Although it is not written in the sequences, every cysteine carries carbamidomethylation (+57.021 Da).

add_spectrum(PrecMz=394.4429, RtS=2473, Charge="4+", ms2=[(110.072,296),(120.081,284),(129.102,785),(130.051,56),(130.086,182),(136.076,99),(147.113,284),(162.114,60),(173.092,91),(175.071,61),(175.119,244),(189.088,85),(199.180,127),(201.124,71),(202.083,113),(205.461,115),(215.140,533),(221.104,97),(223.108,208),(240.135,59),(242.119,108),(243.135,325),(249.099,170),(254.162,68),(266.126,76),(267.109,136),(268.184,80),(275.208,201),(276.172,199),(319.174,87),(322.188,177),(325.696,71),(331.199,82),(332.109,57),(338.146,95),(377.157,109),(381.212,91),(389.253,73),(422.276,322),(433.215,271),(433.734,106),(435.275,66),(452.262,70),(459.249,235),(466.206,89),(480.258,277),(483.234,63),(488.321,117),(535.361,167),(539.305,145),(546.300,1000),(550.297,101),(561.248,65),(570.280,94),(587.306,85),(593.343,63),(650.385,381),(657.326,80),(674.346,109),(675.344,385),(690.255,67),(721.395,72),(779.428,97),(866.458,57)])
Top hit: AEHQQDSEDLFKK (confidence 99%)
Modified residues: none
Precursor mass error: +3.3 ppm
Intensity explained: 36%
Protein match: SUN domain-containing protein 2 (SUN2, Q9UH99)
Location: 364-376
Protein's organism: Homo sapiens
Measured neutral mass: 1573.742 Da
Residues the ladder does not order: A1-H3, Q5-D6
Interpreted peaks: 147.113 [y1]; 275.208 [y2]; 422.276 [y3]; 535.361 [y4]; 268.184 [y4^2]; 650.385 [y5]; 325.696 [y5^2]; 779.428 [y6]; 866.458 [y7]; 433.734 [y7^2]; 338.146 [b3]; 466.206 [b4]; 129.102 [y1-H2O]; 130.086 [y1-NH3]; 381.212 [y6-H2O^2]; 173.092 [a2]; 332.109 [internal DSE]; 389.253 [internal LFK]; 110.072 [H immonium]; 120.081 [F immonium]

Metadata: Sample origin: Homo sapiens. The study examines how H3.3K27M oncohistones drive CREB5/ID1 expression to sustain stem-like states in diffuse intrinsic pontine glioma cells, and how CREB5 cooperates with BRG1. Flag-tag immunoprecipitation coupled with mass spectrometry was used to identify interaction partners of a Flag-tagged bait, compared with an empty-vector control. The sample: material: anti-Flag immunoprecipitate from whole-cell lysate; extract: Flag affinity pull-down, SDS-PAGE gel bands. Proteins were subjected to digestion with trypsin. MS instrument: Q Exactive HF | fragmentation: HCD.